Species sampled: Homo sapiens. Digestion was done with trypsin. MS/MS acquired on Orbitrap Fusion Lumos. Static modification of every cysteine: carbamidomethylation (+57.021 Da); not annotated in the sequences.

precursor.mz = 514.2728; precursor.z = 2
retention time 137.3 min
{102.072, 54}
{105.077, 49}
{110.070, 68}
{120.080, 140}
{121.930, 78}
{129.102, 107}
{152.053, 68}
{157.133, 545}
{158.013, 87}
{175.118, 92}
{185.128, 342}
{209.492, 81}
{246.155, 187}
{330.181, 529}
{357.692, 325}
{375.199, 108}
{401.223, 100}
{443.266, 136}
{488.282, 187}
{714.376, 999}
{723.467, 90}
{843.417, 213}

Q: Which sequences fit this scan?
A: ALEPELEAR
Reliability: secure

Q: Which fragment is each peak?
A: {"a2": 157.133, "y1": 175.118, "b2": 185.128, "y2": 246.155, "y6^2+": 357.692, "y3": 375.199, "y4": 488.282, "y6": 714.376, "y7": 843.417}